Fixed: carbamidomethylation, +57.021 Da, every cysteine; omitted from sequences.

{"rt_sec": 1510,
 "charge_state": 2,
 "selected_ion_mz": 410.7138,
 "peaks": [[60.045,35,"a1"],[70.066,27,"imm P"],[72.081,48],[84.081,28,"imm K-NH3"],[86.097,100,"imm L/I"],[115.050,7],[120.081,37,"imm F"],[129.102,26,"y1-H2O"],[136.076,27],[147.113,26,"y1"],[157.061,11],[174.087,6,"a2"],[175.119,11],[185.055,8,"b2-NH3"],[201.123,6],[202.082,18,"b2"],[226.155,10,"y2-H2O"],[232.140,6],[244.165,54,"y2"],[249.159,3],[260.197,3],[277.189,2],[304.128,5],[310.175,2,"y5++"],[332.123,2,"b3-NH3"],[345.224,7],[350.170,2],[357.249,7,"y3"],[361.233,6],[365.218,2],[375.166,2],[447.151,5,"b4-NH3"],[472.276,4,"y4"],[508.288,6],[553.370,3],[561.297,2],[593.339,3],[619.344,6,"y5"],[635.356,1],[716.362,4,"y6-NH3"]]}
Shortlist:
1. SNFDIPK (99%)
Calculated mass: 819.4127 Da; Intensity explained: 71%; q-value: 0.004; Protein match: Lipocalin/cytosolic fatty-acid binding domain-containing protein (A0A8C2R164); Location: 25-31; Protein's organism: Capra hircus; Precursor neutral mass: 819.413 Da

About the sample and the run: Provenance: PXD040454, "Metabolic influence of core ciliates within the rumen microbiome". The sample analysed here came from Capra hircus. The sample: material: rumen fluid. Cleavage enzyme: trypsin. Instrument used: Q Exactive HF.